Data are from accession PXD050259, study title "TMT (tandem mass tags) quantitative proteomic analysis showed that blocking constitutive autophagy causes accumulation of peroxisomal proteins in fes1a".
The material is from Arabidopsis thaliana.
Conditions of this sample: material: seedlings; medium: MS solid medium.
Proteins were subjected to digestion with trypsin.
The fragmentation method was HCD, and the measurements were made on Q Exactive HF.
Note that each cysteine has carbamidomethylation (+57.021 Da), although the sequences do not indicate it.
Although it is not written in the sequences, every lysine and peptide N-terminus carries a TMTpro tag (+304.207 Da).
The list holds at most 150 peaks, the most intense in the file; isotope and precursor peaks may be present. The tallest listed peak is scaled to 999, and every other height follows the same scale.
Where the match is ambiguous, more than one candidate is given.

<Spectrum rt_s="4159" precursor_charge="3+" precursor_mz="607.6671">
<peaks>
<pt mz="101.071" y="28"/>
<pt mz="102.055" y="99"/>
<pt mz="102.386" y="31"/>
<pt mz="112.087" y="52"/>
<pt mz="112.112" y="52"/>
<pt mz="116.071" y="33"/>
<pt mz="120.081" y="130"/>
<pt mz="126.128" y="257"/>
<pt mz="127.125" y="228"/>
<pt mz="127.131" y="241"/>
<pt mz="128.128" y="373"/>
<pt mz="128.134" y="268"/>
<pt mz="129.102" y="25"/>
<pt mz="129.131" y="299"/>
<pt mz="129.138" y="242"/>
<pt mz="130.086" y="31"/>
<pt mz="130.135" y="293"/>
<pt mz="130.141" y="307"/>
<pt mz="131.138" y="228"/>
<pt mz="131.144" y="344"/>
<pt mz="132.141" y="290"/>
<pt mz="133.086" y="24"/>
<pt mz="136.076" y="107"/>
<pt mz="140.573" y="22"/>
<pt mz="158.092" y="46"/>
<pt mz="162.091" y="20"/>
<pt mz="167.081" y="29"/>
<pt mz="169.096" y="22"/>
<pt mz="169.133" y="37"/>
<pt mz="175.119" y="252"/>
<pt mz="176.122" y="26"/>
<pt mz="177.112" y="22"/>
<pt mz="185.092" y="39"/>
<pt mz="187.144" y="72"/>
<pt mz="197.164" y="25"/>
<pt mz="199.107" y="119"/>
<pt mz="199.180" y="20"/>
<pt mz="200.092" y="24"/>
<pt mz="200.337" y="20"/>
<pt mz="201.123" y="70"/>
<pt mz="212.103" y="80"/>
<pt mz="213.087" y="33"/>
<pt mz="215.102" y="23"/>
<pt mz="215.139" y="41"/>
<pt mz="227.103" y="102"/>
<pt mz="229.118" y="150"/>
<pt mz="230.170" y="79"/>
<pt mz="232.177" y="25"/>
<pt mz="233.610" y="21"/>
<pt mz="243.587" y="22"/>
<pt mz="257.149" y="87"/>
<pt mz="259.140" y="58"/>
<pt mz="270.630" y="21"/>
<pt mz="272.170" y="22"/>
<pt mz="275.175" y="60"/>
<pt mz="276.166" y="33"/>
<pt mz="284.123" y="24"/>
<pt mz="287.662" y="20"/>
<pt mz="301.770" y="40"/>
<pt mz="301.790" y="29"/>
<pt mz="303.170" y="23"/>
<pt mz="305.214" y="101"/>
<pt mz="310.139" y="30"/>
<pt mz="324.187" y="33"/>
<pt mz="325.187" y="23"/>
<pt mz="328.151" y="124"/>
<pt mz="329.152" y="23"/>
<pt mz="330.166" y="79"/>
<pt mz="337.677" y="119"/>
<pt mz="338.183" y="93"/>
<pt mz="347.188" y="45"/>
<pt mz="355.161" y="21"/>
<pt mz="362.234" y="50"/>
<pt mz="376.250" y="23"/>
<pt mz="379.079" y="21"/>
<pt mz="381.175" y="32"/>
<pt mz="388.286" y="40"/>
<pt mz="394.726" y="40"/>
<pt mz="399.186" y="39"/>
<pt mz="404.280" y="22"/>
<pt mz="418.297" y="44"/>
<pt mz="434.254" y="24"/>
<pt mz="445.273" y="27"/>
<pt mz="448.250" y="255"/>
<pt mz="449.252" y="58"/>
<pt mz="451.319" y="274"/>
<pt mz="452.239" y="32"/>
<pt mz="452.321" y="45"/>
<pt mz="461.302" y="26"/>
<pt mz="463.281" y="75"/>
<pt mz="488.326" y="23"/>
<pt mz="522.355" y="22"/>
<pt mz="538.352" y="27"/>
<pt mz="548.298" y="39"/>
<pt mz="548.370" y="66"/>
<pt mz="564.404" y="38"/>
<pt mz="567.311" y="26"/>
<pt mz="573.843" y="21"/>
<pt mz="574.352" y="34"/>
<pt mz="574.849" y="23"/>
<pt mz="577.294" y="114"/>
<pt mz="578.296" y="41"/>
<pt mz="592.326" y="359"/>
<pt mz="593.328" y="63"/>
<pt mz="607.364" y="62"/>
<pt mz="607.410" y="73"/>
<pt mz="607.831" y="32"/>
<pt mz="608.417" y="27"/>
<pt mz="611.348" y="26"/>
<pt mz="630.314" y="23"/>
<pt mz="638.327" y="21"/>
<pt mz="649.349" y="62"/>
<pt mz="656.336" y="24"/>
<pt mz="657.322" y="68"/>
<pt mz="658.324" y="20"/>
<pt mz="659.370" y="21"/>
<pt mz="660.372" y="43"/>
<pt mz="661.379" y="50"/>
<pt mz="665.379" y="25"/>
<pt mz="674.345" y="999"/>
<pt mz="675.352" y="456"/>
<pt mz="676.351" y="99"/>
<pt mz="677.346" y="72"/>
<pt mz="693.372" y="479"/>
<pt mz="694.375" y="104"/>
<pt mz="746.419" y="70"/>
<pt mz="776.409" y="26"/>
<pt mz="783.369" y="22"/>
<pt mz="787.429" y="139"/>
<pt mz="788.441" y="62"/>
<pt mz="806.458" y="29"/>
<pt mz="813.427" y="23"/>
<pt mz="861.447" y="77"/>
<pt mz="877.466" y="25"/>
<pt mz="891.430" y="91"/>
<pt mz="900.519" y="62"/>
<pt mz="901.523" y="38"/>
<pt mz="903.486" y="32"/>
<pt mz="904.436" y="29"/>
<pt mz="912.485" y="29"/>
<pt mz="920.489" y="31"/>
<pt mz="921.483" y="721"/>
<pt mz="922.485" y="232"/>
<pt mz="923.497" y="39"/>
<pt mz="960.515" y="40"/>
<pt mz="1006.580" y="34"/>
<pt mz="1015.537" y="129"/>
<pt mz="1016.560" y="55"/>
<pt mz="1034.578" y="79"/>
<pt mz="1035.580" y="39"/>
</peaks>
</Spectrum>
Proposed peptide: GTETIDLLPETATR
Reliability: 99%
Not ruled out: n/a
Mass error: -3.1 ppm
Share of listed intensity explained: 72%
Cleavages seen: 12 of 13
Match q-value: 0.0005
Stretches of unproven order: T11-A12
Interpreted peaks: 102.055 is E immonium, 112.087 is R-NH3 immonium, 126.128 is reporter, 127.125 is reporter, 127.131 is reporter, 128.128 is reporter, 128.134 is reporter, 129.131 is reporter, 129.138 is reporter, 130.135 is reporter, 130.141 is reporter, 131.138 is reporter, 131.144 is reporter, 132.141 is reporter, 158.092 is y1-NH3, 175.119 is y1, 176.122 is y1 isotope, 187.144 is int TI-CO, 199.107 is int PE-CO, 201.123 is int ID-CO, 215.139 is int TI, 227.103 is int PE, 229.118 is int ID, 259.140 is y2-NH3, 276.166 is y2, 305.214 is tag ion, 310.139 is int PET-H2O, 328.151 is int PET, 329.152 is int PET isotope, 330.166 is int TID, 337.677 is y6++, 362.234 is b1, 399.186 is int PETA, 445.273 is b2-H2O, 448.250 is y4, 449.252 is y4 isotope, 463.281 is b2, 577.294 is y5, 578.296 is y5 isotope, 592.326 is b3, 593.328 is b3 isotope, 656.336 is y6-H2O, 657.322 is y6-NH3, 658.324 is y6-NH3 isotope, 665.379 is a4, 674.345 is y6, 675.352 is y6 isotope, 676.351 is y6 2nd isotope, 693.372 is b4, 694.375 is b4 isotope, 787.429 is y7, 806.458 is b5, 900.519 is y8, 901.523 is y8 isotope, 921.483 is b6, 922.485 is b6 isotope, 1015.537 is y9, 1016.560 is b7-H2O